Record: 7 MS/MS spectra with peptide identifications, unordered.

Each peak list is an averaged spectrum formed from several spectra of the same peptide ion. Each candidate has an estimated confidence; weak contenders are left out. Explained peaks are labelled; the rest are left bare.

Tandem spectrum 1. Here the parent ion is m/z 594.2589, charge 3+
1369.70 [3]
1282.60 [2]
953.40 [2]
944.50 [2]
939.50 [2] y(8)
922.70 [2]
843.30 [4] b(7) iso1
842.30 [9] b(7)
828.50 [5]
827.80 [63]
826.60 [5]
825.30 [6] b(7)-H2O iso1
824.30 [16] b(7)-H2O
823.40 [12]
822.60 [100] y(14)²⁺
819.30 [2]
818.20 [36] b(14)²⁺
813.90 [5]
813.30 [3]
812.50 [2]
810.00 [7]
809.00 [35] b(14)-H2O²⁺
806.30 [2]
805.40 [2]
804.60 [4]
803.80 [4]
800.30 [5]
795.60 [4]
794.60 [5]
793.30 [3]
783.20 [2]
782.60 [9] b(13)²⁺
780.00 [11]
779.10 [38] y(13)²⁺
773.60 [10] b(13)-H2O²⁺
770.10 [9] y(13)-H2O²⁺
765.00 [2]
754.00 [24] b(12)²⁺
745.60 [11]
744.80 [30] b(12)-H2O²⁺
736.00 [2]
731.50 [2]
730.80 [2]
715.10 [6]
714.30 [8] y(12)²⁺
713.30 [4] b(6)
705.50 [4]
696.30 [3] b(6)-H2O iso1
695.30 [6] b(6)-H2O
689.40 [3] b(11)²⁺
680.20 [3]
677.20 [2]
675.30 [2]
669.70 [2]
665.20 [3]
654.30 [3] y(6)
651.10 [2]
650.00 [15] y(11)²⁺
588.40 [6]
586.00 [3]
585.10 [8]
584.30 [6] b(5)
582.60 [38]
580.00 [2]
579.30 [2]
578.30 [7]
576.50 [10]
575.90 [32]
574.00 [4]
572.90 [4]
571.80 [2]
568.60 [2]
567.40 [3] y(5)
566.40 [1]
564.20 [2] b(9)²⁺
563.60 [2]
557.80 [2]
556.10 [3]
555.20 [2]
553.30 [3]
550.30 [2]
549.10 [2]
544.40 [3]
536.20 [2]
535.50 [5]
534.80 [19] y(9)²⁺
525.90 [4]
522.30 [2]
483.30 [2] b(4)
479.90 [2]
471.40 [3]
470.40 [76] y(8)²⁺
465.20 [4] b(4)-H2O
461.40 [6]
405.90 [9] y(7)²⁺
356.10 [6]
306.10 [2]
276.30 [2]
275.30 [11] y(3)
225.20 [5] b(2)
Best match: HSEETEEERSYEGAK
Confidence in the match: 99%
PTMs: none
Molecular formula: C72H109N21O32
Monoisotopic mass: 1779.7548 Da
Protein: Secretogranin-1 (Chgb, O35314)

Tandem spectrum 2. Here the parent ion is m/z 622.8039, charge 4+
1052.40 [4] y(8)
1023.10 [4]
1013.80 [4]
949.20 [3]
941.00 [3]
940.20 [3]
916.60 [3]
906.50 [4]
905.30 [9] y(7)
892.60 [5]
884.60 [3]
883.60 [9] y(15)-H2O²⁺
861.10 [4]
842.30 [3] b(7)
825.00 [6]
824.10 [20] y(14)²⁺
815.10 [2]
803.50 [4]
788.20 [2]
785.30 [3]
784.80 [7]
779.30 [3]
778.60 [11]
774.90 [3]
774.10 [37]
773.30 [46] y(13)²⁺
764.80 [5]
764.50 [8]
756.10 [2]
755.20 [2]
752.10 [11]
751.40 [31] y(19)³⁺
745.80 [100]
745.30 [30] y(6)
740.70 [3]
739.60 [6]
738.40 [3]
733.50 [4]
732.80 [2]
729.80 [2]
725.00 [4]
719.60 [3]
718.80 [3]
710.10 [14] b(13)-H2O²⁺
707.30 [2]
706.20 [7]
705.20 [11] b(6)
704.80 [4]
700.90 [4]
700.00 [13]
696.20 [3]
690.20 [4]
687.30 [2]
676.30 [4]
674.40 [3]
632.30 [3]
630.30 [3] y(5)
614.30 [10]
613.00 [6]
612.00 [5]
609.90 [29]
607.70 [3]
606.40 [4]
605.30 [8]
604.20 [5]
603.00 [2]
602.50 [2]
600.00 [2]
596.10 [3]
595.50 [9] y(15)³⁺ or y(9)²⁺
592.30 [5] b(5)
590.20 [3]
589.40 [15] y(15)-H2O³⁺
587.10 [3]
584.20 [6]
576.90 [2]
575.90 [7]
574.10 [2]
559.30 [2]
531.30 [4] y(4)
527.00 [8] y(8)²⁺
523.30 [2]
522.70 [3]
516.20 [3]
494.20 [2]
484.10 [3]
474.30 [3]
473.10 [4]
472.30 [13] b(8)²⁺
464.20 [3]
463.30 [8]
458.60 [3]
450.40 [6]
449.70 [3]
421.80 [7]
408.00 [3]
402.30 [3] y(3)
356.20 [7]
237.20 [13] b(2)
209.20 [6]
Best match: HVHAFIHTPTGTHFC(cam)DVEQVR
Confidence in the match: 99%
PTMs: carbamidomethylation on C15
Molecular formula: C110H162N34O31S
Monoisotopic mass: 2487.1866 Da
Protein: Uricase (Uox, P09118)

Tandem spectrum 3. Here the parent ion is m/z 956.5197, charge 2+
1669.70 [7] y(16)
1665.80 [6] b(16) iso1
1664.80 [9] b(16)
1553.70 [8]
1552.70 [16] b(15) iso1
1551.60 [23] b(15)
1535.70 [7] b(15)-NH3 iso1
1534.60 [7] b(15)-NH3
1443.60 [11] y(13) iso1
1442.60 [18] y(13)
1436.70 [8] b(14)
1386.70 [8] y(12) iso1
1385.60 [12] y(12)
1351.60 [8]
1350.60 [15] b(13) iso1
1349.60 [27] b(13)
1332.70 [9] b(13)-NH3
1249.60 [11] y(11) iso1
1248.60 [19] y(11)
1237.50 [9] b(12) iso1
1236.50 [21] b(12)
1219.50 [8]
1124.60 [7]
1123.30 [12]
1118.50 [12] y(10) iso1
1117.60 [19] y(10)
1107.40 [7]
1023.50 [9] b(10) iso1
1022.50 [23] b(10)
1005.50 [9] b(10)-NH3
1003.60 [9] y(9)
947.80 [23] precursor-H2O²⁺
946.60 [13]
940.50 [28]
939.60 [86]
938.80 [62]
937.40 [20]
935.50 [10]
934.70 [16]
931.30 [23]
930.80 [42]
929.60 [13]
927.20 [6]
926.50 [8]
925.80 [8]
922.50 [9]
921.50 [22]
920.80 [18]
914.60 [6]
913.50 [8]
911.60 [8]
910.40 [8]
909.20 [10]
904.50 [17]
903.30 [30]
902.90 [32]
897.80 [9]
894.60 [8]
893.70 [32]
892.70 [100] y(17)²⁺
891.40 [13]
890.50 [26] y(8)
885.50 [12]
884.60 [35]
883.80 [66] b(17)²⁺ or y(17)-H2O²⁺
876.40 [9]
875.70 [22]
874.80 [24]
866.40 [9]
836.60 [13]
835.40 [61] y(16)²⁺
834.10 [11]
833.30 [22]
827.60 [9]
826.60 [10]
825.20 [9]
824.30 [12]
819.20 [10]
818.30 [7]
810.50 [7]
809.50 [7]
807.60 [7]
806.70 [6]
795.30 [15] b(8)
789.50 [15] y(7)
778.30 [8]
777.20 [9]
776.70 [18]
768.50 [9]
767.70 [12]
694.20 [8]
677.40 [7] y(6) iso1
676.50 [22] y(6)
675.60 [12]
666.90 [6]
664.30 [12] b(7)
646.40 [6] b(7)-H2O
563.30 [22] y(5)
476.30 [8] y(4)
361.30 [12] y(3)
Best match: KNGGLGHMNITLLSDLTK
Confidence in the match: 99%
PTMs: none
Molecular formula: C82H142N24O26S
Monoisotopic mass: 1911.0248 Da
Protein: Thioredoxin-dependent peroxide reductase, mitochondrial (Prdx3, Q9Z0V6)

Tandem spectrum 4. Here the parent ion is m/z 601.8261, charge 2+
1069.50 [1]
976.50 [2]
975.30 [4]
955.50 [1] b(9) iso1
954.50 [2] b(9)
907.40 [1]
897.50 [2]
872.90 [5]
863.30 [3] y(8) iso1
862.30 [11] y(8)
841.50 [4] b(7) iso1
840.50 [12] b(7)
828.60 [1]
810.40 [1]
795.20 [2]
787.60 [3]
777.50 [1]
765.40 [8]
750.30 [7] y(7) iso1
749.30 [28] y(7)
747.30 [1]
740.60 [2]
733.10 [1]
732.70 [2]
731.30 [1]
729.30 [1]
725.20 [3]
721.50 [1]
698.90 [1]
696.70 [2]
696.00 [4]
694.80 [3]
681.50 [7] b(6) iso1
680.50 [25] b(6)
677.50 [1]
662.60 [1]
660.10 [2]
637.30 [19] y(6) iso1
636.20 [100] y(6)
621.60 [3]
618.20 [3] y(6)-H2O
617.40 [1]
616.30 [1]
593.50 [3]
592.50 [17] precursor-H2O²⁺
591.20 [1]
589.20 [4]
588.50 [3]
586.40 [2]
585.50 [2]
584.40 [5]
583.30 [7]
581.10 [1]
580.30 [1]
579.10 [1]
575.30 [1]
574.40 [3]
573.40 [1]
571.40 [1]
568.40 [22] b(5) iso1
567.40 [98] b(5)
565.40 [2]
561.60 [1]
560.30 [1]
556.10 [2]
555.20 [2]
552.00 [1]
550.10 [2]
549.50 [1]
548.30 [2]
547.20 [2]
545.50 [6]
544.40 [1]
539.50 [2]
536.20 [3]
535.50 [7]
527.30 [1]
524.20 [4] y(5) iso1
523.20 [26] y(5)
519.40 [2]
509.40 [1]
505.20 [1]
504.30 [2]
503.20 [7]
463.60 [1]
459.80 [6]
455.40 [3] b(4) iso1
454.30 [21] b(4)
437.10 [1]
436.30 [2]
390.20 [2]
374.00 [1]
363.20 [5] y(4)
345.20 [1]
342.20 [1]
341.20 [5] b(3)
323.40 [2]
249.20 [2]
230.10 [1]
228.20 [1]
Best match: KVLLILC(cam)GGDD
Confidence in the match: 99%
PTMs: carbamidomethylation on C7
Molecular formula: C52H91N13O17S
Monoisotopic mass: 1201.6377 Da
Protein: Annexin A4 (Anxa4, P55260)

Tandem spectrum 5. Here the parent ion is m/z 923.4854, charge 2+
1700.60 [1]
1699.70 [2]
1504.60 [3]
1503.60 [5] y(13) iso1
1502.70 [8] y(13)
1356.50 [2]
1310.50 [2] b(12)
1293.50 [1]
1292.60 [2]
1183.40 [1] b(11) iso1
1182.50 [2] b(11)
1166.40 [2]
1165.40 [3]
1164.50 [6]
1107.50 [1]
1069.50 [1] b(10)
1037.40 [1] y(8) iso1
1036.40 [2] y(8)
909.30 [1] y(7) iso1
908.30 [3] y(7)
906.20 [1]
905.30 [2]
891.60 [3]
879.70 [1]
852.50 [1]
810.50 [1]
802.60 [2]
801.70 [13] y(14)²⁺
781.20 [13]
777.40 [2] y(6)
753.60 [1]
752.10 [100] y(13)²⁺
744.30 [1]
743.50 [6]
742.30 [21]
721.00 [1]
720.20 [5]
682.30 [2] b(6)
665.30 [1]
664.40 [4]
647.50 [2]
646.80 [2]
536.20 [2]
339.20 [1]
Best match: MIVPLQGAQMLQM(ox)LEK
Confidence in the match: 99%
PTMs: oxidation on M13
Molecular formula: C80H140N20O23S3
Monoisotopic mass: 1844.9562 Da
Protein: Glycine N-acyltransferase (Glyat, Q5PQT3)

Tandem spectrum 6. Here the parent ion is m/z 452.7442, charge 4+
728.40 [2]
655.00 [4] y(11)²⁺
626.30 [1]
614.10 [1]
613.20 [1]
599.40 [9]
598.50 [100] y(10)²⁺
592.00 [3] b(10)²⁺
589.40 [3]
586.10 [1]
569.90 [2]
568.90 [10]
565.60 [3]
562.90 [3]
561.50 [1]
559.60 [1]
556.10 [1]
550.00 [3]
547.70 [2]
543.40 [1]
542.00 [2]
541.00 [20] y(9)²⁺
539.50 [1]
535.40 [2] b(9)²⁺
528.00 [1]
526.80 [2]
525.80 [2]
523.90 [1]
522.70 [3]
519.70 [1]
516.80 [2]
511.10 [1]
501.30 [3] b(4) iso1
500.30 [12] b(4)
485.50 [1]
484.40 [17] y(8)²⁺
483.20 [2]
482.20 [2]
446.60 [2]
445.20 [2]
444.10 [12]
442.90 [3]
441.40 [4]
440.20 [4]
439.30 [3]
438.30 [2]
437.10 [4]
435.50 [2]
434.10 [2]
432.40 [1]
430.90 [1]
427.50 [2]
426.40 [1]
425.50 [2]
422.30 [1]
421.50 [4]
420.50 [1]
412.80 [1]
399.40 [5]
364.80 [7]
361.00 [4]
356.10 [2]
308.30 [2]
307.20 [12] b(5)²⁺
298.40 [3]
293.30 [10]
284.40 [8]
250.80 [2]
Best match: NKQELDINNISTYKK
Confidence in the match: 99%
PTMs: none
Molecular formula: C78H130N22O27
Monoisotopic mass: 1806.9476 Da
Protein: Calbindin (Calb1, P07171)

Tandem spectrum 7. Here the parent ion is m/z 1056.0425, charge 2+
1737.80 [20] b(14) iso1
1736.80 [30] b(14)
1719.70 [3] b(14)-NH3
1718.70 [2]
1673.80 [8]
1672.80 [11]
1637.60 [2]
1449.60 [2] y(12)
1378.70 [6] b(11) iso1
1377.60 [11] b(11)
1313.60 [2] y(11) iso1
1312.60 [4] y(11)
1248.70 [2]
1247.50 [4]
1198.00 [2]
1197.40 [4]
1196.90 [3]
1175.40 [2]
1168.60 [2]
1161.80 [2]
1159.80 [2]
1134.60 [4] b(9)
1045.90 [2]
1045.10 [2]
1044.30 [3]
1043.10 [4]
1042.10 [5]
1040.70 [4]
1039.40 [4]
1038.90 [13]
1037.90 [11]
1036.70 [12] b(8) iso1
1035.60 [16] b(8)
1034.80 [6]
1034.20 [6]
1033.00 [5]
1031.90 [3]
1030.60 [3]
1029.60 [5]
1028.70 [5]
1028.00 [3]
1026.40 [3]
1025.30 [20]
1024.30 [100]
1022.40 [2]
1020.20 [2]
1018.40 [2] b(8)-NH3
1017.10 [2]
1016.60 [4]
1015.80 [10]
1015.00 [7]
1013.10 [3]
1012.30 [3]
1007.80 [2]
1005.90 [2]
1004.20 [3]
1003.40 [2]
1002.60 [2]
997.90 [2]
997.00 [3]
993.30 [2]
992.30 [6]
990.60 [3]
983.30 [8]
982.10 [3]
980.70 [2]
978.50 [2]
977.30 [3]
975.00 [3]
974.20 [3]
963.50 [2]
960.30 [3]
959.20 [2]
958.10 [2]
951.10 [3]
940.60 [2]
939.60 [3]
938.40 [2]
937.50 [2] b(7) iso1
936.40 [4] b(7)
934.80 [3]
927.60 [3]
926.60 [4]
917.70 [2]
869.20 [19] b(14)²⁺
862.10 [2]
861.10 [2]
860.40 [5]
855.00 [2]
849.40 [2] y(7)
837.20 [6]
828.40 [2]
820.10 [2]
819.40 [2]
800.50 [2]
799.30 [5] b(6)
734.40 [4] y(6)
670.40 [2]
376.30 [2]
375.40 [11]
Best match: KLYEQHHVVQDM(ox)LVPMK
Confidence in the match: 99%
PTMs: oxidation on M12
Molecular formula: C94H151N25O26S2
Monoisotopic mass: 2110.0704 Da
Protein: Delta(24)-sterol reductase (Dhcr24, Q5BQE6)

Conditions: In terms of species, the sample is from Rattus norvegicus. The fragments were produced by CID. Expect fragment mass errors of up to 0.5 m/z.